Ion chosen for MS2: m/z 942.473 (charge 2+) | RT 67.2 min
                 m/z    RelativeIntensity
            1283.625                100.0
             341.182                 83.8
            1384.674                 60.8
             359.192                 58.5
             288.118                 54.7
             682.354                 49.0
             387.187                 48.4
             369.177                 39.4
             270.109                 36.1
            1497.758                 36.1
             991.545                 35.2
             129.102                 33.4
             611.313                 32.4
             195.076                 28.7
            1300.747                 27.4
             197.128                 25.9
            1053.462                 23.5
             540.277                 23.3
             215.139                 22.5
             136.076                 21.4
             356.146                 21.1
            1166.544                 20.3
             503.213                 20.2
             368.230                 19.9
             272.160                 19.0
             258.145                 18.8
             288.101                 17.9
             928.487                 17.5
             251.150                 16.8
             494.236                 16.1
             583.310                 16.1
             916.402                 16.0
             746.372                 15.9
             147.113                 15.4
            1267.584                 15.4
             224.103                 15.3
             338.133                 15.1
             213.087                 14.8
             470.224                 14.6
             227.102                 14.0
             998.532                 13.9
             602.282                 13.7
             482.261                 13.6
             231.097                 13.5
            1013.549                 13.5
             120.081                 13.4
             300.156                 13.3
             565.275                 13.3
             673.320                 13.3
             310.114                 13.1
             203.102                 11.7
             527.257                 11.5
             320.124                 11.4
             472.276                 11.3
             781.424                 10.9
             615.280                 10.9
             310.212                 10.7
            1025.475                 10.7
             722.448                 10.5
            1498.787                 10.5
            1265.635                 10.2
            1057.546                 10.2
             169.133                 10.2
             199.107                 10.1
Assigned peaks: 1283.625 is y12, 1384.674 is y13, 359.192 is a4, 288.118 is b3, 682.354 is y7, 387.187 is b4, 369.177 is b4-H2O, 270.109 is b3-H2O, 1497.758 is y14, 611.313 is y6, 197.128 is int. IT-H2O, 540.277 is y5, 215.139 is int. IT, 356.146 is int. PEE, 503.213 is int. PEEF, 368.230 is y3, 258.145 is int. TGV, 928.487 is y9, 251.150 is int. HL, 583.310 is b6-H2O, 338.133 is int. PEE-H2O, 213.087 is b2-H2O, 227.102 is int. PE, 602.282 is int. PEEFV, 482.261 is b5-H2O, 231.097 is b2, 120.081 is Imm-F, 673.320 is int. PEEFVA, 310.114 is int. GDH, 203.102 is a2, 781.424 is y8, 199.107 is int. TP
Plausible peptides:
  ETGVITPEEFVAAGDHLV (confident, 99%)
Explained intensity: 60%
Source protein: Ubiquitin-like-conjugating enzyme ATG3 (ATG3, Q9NT62)
Neutral mass: 1882.931 Da

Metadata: The analysed material came from Homo sapiens. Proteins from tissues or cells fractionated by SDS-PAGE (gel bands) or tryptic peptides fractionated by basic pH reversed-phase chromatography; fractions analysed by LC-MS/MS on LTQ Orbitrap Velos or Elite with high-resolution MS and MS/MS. The method of fragmentation was HCD.